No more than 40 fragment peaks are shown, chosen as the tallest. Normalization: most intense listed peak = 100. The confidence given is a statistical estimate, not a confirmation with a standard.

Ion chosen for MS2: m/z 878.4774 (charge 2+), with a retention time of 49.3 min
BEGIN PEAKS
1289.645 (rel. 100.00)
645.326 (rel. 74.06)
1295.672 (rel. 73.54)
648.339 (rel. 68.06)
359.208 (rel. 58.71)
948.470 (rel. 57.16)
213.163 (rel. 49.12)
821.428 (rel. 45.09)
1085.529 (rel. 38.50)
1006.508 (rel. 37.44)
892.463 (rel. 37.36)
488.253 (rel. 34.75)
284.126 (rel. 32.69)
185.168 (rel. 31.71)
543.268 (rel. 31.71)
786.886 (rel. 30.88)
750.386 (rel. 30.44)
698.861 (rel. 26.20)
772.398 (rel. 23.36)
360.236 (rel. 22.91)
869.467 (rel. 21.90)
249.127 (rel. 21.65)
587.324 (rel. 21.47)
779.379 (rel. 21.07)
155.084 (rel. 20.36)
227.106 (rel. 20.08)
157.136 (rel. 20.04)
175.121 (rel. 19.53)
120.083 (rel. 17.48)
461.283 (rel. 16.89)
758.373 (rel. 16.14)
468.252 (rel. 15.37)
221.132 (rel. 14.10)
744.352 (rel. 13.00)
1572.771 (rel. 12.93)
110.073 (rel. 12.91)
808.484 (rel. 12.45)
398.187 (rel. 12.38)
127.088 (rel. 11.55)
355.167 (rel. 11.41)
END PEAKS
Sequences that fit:
* LVFTPLHGTGQMLGER | 90%
Mods: none; Monoisotopic mass: 1754.9138 Da; Mass error: +15.1 ppm; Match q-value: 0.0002; Neutral mass: 1754.940 Da
Assigned peaks: 1295.672 y12, 648.339 y12++, 948.470 y9, 213.163 b2, 1085.529 y10, 185.168 a2, 543.268 y10++, 698.861 y13++, 772.398 y14++, 360.236 b3, 869.467 precursor-H2O++, 249.127 int. FT, 175.121 y1, 120.083 imm F, 461.283 b4, 221.132 int. FT-CO, 110.073 imm H, 808.484 b7
Probable second peptide in the scan: AIGPEPWNAAYVEPSR, 2+, precursor 878.95. Ions: 359.208 y3, 468.252 b5, 488.253 y4, 587.324 y5, 750.386 y6, 821.428 y7, 892.463 y8, 1006.508 y9, 1289.645 y11, 1572.771 y14

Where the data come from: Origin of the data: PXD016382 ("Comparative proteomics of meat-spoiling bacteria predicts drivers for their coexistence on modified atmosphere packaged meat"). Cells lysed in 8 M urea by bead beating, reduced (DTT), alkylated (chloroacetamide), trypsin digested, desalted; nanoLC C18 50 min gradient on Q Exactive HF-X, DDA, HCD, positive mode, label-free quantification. The sample: material: bacterial cells; medium: meat simulation medium; time: exponential growth phase. The proteins had been digested by trypsin. Peptides were fragmented with HCD and the spectra were recorded on Q Exactive HF-X.